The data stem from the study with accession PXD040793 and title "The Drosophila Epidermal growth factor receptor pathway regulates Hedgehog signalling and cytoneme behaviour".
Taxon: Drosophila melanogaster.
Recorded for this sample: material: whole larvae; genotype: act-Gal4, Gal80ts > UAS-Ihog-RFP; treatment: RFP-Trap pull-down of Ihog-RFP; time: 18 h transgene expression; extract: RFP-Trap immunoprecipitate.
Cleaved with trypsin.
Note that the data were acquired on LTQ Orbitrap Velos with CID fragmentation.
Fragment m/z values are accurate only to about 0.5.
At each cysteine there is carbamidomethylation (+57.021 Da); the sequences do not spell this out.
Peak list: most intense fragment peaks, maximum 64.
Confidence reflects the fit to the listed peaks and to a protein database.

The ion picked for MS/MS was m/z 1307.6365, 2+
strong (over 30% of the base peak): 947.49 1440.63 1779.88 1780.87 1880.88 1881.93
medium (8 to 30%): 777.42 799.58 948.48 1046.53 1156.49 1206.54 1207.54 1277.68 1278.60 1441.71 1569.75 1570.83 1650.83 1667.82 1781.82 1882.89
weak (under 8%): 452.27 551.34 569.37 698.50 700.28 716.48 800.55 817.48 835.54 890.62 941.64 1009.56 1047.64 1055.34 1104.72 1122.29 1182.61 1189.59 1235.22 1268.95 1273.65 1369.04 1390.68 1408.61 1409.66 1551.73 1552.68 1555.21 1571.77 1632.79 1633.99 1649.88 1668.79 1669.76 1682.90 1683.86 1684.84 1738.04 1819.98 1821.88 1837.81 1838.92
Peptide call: DVATTVFTPLEYACVGLSEEDAVK 90%
Modifications: only the fixed ones
Calculated monoisotopic mass: 2613.2520 Da
Mass error: +2.5 ppm
Explained intensity: 81%
Backbone bonds with an ion: 10 of 23
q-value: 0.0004
Taxon: Drosophila melanogaster
Measured neutral mass: 2613.258 Da
Stretches of unproven order: D1-F7, G16-L17, S18-K24
Peak identities: 777.42 [y7], 947.49 [y9], 1046.53 [y10], 1206.54 [y11], 1277.68 [y12], 1440.63 [y13], 1569.75 [y14], 1682.90 [y15], 1779.88 [y16], 1880.88 [y17], 835.54 [b8], 1408.61 [b13], 1667.82 [b15], 1837.81 [b17], 1189.59 [y11-NH3], 1551.73 [y14-H2O], 569.37 [b6-H2O], 716.48 [b7-H2O], 817.48 [b8-H2O], 1390.68 [b13-H2O], 1649.88 [b15-H2O], 1650.83 [b15-NH3], 1819.98 [b17-H2O], 1156.49 [b11-H2O or y21-H2O^2+], 948.48 [y9 iso1], 1047.64 [y10 iso1], 1207.54 [y11 iso1], 1278.60 [y12 iso1], 1409.66 [b13 iso1], 1441.71 [y13 iso1], 1570.83 [y14 iso1], 1668.79 [b15 iso1], 1780.87 [y16 iso1], 1838.92 [b17 iso1], 1881.93 [y17 iso1]